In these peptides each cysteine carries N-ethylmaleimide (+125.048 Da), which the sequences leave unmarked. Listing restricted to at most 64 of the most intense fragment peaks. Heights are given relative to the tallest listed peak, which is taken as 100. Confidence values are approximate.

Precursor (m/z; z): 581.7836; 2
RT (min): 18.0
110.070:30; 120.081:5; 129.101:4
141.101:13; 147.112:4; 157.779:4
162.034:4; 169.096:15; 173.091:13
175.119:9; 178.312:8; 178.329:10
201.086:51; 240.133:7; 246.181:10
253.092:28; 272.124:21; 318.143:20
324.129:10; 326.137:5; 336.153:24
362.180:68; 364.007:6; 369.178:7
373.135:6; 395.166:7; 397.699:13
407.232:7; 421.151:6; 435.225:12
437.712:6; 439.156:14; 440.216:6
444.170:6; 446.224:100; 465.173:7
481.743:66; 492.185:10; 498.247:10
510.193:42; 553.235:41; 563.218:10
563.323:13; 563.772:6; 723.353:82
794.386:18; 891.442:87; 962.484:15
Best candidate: AEAPAPQGHER
Assignment confidence: firm
Calculated mass: 1161.5527 Da | Share of listed intensity explained: 67% | Bonds covered: 6 of 10 | Neutral mass: 1161.553 Da | Specificity: one end was not made by the enzyme
Peak labels: imm. H at 110.070; AP-CO internal at 141.101; AP internal at 169.096; a2 at 173.091; y1 at 175.119; b2 at 201.086; APA internal at 240.133; b3 at 272.124; GHE internal at 324.129; y6++ at 362.180; b4 at 369.178; y7++ at 397.699; y8-NH3++ at 437.712; b5 at 440.216; y8++ at 446.224; y9++ at 481.743; y4 at 498.247; y6 at 723.353; y7 at 794.386; y8 at 891.442; y9 at 962.484

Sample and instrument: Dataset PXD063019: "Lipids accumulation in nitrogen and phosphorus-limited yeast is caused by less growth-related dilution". Species in the dataset: Yarrowia lipolytica and Rhodotorula toruloides. Sample details: strain: IFO0880; material: cells; method: label-free data-dependent acquisition, Orbitrap Fusion Lumos. The enzyme used for digestion was trypsin. Fragmentation was done with HCD.